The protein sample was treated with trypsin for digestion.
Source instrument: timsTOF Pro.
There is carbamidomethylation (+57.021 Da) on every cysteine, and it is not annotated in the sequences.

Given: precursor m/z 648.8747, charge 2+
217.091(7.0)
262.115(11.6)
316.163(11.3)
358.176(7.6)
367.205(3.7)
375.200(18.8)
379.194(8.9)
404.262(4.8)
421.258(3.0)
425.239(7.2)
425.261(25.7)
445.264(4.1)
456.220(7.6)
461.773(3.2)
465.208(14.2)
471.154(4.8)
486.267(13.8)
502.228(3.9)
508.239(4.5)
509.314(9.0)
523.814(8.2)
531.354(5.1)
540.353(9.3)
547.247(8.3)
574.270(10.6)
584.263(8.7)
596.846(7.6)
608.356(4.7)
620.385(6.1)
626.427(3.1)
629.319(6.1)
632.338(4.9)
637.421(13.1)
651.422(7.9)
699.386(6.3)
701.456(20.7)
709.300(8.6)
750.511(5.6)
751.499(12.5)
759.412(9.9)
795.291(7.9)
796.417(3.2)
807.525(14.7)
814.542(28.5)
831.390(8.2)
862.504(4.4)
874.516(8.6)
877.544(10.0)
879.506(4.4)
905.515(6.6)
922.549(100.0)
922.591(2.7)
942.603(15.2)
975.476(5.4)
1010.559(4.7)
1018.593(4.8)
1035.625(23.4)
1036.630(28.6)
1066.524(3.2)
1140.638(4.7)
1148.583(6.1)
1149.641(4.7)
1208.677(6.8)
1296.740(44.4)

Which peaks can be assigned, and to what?
425.261 = y3, 637.421 = y5, 750.511 = y6, 807.525 = y7, 404.262 = y7(2+), 922.549 = y8, 461.773 = y8(2+), 1035.625 = y9, 262.115 = b2, 375.200 = b3, 547.247 = b5, 759.412 = b7, 620.385 = y5-NH3, 905.515 = y8-NH3, 1018.593 = y9-NH3, 358.176 = b3-NH3, 1296.740 = precursor, 1036.630 = y9 iso1

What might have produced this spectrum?
NFLN[Deamidated]GLVIHLR
Certainty: firm, 99%
Lower-ranked matches: none